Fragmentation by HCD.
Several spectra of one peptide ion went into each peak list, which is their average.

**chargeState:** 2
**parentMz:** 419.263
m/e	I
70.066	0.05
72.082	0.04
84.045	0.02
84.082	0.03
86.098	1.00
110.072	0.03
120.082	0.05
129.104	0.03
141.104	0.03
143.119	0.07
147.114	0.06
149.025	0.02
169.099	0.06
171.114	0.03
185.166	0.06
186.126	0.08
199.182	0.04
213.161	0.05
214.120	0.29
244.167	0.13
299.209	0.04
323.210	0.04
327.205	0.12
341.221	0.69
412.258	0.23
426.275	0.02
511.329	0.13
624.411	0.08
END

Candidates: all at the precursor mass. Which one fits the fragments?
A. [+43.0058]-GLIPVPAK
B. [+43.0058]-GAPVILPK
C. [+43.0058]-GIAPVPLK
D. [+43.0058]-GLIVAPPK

Answer D: [+43.0058]-GLIVAPPK. Per candidate, the matched b and y ions number 5 for A, 2 for B, 3 for C and 9 for D.

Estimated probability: 99%
Fragment annotation: 147.114 [y1], 244.167 [y2], 341.221 [y3], 412.258 [y4], 511.329 [y5], 624.411 [y6], 214.120 [b2], 327.205 [b3], 426.275 [b4], 129.104 [y1-H2O], 323.210 [y3-H2O], 186.126 [a2], 299.209 [a3], 141.104 [int(AP-CO)], 143.119 [int(VA-CO)], 169.099 [int(AP)], 171.114 [int(VA)], 185.166 [int(IV-CO)], 213.161 [int(IV)], 70.066 [imm. P], 72.082 [imm. V], 84.082 [imm. K-NH3], 86.098 [imm. L/I]